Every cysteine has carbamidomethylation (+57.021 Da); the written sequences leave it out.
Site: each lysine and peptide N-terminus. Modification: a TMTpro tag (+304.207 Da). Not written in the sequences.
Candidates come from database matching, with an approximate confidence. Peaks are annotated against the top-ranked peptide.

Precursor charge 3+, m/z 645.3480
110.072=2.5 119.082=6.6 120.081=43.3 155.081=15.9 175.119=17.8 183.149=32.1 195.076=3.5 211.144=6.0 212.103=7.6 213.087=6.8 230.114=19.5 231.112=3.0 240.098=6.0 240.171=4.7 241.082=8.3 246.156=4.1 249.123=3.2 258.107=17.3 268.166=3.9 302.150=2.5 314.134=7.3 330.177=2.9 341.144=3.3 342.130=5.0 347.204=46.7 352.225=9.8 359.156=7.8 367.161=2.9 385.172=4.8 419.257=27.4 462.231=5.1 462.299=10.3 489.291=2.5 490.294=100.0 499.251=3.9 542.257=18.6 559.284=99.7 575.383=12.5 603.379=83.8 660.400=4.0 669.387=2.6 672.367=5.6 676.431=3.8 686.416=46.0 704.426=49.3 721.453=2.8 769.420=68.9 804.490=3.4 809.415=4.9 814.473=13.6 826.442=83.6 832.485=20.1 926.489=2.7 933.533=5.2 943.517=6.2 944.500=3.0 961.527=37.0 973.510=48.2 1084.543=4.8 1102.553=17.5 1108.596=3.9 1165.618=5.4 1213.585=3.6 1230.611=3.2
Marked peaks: y1 +R at 175.12, y2 +A at 246.16, y3 +T at 347.20, y4 +D at 462.23, y5 +P at 559.28, y6 +I at 672.37, y7 +P at 769.42, y8 +G at 826.44, y9 +F at 973.51, y10 +E at 1102.55, y11 +Q at 1230.61, b1 +N at 419.26, b2 +A at 490.29, b3 +L at 603.38, b4 +T at 704.43, b5 +Q at 832.49, b6 +E at 961.53, b7 +F at 1108.60, b8 +G at 1165.62, y3-NH3 at 330.18, y5-NH3 at 542.26, y8-NH3 at 809.42, y10-H2O at 1084.54, y11-NH3 at 1213.59, b4-H2O at 686.42, b5-H2O at 814.47, b6-H2O at 943.52, b6-NH3 at 944.50, a2 at 462.30, a3 at 575.38, a4 at 676.43, a5 at 804.49, a6 at 933.53, int(GP) at 155.08, int(PI-CO) at 183.15, int(PI) at 211.14, int(TQ-H2O) at 212.10, int(PD) at 213.09, int(TQ) at 230.11, int(QE-H2O) at 240.10, int(QE) at 258.11, int(GPI) at 268.17, int(FGP) at 302.15, int(PDT) at 314.13, int(TQE-H2O) at 341.14, int(TQE) at 359.16, int(PDTA) at 385.17, Imm-F at 120.08
Top candidate: NALTQEFGPIPDTAR (almost certain)
Chemical formula: C79[13C]7H137N21[15N]2O27
Calculated monoisotopic mass: 1933.0230 Da
Precursor error: -0.4 ppm
Matched intensity: 94%
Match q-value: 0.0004
Protein's organism: Python bivittatus
Observed mass: 1933.022 Da
Residues whose order the peaks leave open: none

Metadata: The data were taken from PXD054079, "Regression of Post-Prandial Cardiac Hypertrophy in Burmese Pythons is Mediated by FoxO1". Sample source (organism): Python bivittatus. Cleavage enzyme: trypsin. The instrument was Q Exactive HF-X. Note that fragments of known charge are reported as if singly charged.